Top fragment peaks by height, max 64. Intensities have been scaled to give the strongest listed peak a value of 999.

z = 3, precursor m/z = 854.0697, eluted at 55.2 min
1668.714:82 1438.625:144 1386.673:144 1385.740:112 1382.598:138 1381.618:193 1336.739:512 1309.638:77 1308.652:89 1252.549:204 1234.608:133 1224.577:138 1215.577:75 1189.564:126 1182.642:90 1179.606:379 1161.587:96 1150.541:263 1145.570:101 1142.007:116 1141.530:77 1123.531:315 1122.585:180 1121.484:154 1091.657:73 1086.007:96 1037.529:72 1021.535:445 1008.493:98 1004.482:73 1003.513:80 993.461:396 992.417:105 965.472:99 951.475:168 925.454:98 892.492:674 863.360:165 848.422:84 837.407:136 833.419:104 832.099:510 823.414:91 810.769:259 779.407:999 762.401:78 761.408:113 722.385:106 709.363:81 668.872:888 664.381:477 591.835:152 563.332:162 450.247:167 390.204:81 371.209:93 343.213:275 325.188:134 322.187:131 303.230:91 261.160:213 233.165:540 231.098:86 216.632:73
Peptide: LFEYRNQGDEEGTEIDTLQFR (99%)
Theoretical neutral mass: 2559.1878 Da
Precursor error: -0.2 ppm
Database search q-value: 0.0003
Protein match: DNA-directed RNA polymerases I and III subunit RPAC1 (POLR1C, O15160)
Measured neutral mass: 2559.187 Da
Peak annotations: int TE at 231.098; a2+ at 233.165; b2+ at 261.160; y2+ at 322.187; b3+ at 390.204; y3+ at 450.247; y4+ at 563.332; y5+ at 664.381; b5+ at 709.363; y6-H2O+ at 761.408; y6+ at 779.407; b6+ at 823.414; y7+ at 892.492; b7+ at 951.475; y8-H2O+ at 1003.513; y17++ at 1004.482; b8+ at 1008.493; y8+ at 1021.535; y18++ at 1086.007; y9+ at 1122.585; b9+ at 1123.531; y19-H2O++ at 1141.530; y19-NH3++ at 1142.007; y19++ at 1150.541; y10-H2O+ at 1161.587; y10+ at 1179.606; a10+ at 1224.577; b10+ at 1252.549; y11+ at 1308.652; b11+ at 1381.618; b12+ at 1438.625; b14+ at 1668.714

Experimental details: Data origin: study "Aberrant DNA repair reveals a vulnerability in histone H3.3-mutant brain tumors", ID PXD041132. This one is from Homo sapiens. Experimental condition: strain: U2OS; material: cells (histone gel bands from total extract). Peptides were produced with trypsin as the protease. Spectra were acquired by HCD fragmentation; the instrument was Q Exactive HF.